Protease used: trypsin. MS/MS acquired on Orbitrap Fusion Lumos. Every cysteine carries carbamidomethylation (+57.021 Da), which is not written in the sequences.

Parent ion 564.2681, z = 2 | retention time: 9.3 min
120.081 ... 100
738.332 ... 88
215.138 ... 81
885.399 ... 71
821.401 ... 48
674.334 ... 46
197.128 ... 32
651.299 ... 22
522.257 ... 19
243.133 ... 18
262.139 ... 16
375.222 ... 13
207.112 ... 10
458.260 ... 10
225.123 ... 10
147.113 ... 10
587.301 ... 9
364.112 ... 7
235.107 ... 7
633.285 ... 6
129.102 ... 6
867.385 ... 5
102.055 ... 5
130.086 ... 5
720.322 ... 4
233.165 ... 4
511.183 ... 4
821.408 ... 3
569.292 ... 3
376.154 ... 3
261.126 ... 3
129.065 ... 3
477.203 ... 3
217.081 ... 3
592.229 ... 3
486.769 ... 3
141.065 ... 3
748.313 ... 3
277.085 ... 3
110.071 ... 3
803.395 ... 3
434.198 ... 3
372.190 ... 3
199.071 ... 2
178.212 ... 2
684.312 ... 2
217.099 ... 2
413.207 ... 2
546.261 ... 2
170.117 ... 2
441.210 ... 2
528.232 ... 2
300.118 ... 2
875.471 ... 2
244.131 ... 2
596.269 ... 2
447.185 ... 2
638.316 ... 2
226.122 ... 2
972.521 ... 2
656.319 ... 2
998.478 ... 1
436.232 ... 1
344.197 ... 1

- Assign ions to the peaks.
  147.11,y1 +K
262.14,y2 +D
375.22,y3 +L
522.26,y4 +M[+15.9949]
651.30,y5 +E
738.33,y6 +S
885.40,y7 +F
998.48,y8 +L
243.13,b2 +EL
129.10,y1-H2O
130.09,y1-NH3
244.13,y2-H2O
458.26,y4-CH4SO
587.30,y5-CH4SO
633.29,y5-H2O
674.33,y6-CH4SO
720.32,y6-H2O
821.40,y7-CH4SO
867.39,y7-H2O
434.20,y7-H2O++
225.12,b2-H2O
372.19,b3-H2O
102.06,a1
215.14,a2
199.07,int SE-H2O
207.11,int FS-CO
217.08,int SE
235.11,int FS
261.13,int M[+15.9949]L
277.09,int EM[+15.9949]
376.15,int M[+15.9949]LD
477.20,int SEM[+15.9949]L
511.18,int FSEM[+15.9949]
120.08,Imm-F

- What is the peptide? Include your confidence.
  ELFSEM[+15.9949]LDK
Probability: 0.99

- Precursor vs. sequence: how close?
  A theoretical m/z of 564.2681 puts the error at 0.0 ppm.

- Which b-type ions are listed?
  b2.